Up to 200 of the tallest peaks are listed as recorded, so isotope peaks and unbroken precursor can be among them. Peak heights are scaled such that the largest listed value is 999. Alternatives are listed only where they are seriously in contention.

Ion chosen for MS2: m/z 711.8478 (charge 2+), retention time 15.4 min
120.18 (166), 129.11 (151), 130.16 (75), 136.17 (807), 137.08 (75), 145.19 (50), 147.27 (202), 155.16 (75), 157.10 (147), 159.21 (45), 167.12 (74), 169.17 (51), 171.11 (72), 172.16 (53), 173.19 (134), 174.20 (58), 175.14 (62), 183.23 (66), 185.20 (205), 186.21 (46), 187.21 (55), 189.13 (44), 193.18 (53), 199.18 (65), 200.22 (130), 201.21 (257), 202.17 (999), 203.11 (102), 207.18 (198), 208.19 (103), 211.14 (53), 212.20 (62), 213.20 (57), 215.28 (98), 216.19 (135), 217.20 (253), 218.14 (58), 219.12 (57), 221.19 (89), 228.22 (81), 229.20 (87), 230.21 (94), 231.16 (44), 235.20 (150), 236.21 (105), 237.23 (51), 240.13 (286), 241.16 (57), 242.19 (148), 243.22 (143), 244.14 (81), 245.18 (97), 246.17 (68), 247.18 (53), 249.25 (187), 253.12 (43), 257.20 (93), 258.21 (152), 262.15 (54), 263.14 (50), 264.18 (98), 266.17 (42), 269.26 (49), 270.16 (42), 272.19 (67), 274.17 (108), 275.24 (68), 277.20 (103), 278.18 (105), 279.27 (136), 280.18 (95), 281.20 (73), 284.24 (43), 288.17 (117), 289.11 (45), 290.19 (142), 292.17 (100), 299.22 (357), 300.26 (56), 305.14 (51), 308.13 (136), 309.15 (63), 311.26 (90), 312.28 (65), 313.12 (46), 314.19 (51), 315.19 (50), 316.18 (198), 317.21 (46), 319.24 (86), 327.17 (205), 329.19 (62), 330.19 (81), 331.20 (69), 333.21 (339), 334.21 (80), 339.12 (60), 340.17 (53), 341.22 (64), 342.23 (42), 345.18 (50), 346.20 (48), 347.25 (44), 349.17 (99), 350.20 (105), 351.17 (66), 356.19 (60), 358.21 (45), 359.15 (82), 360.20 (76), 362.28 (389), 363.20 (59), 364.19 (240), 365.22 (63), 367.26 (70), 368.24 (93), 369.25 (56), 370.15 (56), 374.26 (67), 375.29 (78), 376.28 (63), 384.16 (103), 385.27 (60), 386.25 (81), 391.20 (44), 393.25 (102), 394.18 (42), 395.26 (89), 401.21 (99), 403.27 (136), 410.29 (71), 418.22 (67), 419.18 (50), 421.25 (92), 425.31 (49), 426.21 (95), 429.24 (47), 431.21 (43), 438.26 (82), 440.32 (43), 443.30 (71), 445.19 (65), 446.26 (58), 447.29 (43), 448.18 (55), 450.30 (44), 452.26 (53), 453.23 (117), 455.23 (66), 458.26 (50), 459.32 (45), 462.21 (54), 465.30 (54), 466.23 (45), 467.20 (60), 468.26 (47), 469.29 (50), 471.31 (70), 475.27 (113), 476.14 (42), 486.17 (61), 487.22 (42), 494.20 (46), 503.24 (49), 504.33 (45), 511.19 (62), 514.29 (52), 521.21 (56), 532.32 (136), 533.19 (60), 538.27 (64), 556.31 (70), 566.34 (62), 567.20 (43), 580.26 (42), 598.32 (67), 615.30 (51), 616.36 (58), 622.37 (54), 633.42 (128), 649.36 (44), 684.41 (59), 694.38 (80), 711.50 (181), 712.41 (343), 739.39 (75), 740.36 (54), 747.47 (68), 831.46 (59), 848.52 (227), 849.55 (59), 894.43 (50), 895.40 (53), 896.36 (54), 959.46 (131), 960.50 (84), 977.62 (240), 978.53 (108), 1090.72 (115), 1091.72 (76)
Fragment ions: {"147.27": "y(1) +K", "275.24": "y(2) +Q", "362.28": "y(3) +S", "475.27": "y(4) +I", "532.32": "y(5) +G", "633.42": "y(6) +T", "747.47": "y(7) +N", "848.52": "y(8) +T", "977.62": "y(9) +E", "1090.72": "y(10) +L", "202.17": "b(2) +SN", "333.21": "b(3) +M", "257.20": "y(2)-H2O", "258.21": "y(2)-NH3", "185.20": "b(2)-NH3", "316.18": "b(3)-NH3", "429.24": "b(4)-NH3", "363.20": "y(3) M+1", "476.14": "y(4) M+1", "533.19": "y(5) M+1", "849.55": "y(8) M+1", "978.53": "y(9) M+1", "1091.72": "y(10) M+1"}
Top hit: SNMLETNTGISQK, 99%
Modifications: none | Formula: C57H99N17O23S | Calculated mass: 1421.6820 Da | Bonds covered: 11 of 12 | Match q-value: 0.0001 | Source protein: oligopeptidase A (412154, A0A7M7TFB1) | Residues: 735-747 | Measured neutral mass: 1421.681 Da

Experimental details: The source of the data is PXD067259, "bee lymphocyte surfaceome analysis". The biological source of the sample is Apis mellifera. Conditions of this sample: material: hemocytes; extract: cell-surface tryptic shaving peptides. The peptides result from digestion with trypsin. Fragmentation was carried out by HCD, with Orbitrap Exploris 240 as the instrument. Fragment tolerance: 0.5 m/z.